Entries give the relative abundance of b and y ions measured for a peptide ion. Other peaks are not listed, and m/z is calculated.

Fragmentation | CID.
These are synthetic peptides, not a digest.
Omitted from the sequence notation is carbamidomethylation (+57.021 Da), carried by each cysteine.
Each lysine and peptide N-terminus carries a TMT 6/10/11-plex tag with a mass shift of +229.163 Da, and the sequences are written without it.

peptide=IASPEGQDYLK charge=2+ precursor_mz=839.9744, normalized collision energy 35
343.25 30 b1
376.28 29 y1
414.29 37 b2
489.36 13 y2
501.32 49 b3
589.82 6 y8^2
598.38 1 b4
633.33 2 y9^2
652.42 100 y3
727.42 29 b5
767.45 13 y4
784.44 5 b6
895.51 4 y5
912.50 9 b7
952.53 40 y6
1027.53 91 b8
1081.57 6 y7
1178.63 91 y8
1190.59 12 b9
1265.66 39 y9
1303.67 22 b10
1336.69 56 y10

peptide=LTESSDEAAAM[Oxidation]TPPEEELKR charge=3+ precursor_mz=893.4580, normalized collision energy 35
343.25 8 b1
452.28 17 y5^2
532.38 8 y2
565.32 8 y7^2
573.34 25 b3
613.85 100 y8^2
660.38 17 b4
664.37 25 y9^2
737.89 8 y10^2
747.41 17 b5
773.41 17 y11^2
774.50 8 y4
844.45 25 y13^2
862.44 75 b6
908.97 8 y14^2
991.48 33 b7
1053.51 25 y17^2
1062.52 33 b8
1129.64 25 y7
1133.55 33 b9
1168.56 25 y19^2
1204.59 25 b10
1226.69 100 y8
1252.63 25 b19^2
1327.74 17 y9
1452.67 8 b12

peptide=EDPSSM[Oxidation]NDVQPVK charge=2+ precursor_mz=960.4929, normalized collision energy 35
359.21 10 b1
376.28 24 y1
474.24 100 b2
475.34 5 y2
571.29 5 b3
572.40 52 y3
700.46 10 y4
799.52 48 y5
914.55 5 y6
1028.59 5 y7
1121.46 29 b8
1220.53 10 b9
1348.59 24 b10
1446.75 67 y11
1544.71 10 b12